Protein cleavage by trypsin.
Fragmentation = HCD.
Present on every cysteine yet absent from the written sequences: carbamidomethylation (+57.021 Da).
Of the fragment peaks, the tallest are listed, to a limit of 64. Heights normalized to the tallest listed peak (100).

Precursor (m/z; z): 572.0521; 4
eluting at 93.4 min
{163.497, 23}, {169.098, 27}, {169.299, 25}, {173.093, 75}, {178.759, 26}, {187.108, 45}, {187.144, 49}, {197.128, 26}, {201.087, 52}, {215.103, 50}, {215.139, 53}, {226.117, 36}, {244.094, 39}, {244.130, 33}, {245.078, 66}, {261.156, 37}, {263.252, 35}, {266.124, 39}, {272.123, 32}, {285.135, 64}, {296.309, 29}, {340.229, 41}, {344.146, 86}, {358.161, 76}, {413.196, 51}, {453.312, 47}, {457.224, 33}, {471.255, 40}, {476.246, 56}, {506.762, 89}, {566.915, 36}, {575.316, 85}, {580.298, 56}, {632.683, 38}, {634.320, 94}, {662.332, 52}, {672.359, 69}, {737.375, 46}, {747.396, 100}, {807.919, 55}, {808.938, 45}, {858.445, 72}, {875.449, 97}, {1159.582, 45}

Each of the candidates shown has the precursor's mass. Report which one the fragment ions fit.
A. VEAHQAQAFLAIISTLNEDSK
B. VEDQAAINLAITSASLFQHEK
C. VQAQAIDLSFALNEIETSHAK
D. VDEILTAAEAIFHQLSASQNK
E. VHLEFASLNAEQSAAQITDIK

It's D: VDEILTAAEAIFHQLSASQNK. Count of matched b and y ions: 0 for A, 1 for B, 0 for C, 14 for D and 0 for E.

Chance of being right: 99%
Peaks accounted for:
y7 747.396
y8 875.449
y6 634.320
y9^2 506.762
b3 344.146
internal DEI 358.161
internal TA 173.093
y16^2 858.445
y12^2 672.359
internal DE 245.078
internal FH 285.135
y10^2 580.298
y4 476.246
y15^2 807.919
internal LT 215.139
internal AE 201.087
internal FHQ 413.196
b2 215.103
internal LT-CO 187.144
y10 1159.582
a2 187.108
internal HQ 266.124
y2 261.156
y2-NH3 244.130
b4 457.224
internal AAE 272.123
internal LT-H2O 197.128